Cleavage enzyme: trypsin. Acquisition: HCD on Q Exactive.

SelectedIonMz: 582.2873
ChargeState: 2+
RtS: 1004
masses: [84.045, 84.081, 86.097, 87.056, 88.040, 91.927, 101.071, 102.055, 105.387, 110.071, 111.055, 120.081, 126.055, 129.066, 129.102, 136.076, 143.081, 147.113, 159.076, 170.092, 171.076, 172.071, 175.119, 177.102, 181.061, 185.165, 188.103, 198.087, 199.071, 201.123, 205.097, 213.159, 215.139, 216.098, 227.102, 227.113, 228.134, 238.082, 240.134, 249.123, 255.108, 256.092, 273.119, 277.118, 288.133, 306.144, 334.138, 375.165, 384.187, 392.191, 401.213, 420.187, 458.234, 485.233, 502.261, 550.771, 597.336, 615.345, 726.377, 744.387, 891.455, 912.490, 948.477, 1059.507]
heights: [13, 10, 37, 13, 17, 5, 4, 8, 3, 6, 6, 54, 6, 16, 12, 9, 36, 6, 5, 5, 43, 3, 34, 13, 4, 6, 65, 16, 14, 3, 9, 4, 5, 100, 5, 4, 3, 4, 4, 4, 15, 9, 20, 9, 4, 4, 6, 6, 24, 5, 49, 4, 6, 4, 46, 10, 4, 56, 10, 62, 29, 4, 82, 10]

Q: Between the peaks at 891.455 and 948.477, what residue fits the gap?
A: The residue matching the gap of 57.022 is glycine (G), residue mass 57.021.

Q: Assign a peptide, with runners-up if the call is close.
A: NTGFELTPER
Reliability: 99%

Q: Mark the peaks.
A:
* 216.098 = b2
* 948.477 = y8
* 188.103 = a2
* 744.387 = y6
* 615.345 = y5
* 120.081 = imm(F)
* 401.213 = y3
* 502.261 = y4
* 86.097 = imm(L/I)
* 175.119 = y1
* 891.455 = y7
* 384.187 = y3-NH3
* 273.119 = b3
* 198.087 = b2-H2O
* 255.108 = b3-H2O
* 199.071 = b2-NH3
* 87.056 = a1
* 177.102 = internal GF-CO
* 84.045 = imm(E-H2O)
* 726.377 = y6-H2O
* 205.097 = internal GF
* 277.118 = internal FE
* 256.092 = b3-NH3
* 102.055 = imm(E)
* 334.138 = internal GFE
* 392.191 = a4
* 159.076 = internal TG
* 215.139 = internal LT
* 227.102 = internal PE
* 306.144 = internal TGF
* 485.233 = y4-NH3
* 249.123 = internal FE-CO
* 420.187 = b4
* 597.336 = y5-H2O
* 288.133 = internal TGF-H2O

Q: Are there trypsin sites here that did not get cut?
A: Missed cleavages: none.

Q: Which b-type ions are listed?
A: b2, b3 and b4.

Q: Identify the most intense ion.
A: At m/z 216.098: b2, corresponding to the first 2 residues (NT), charge 1+.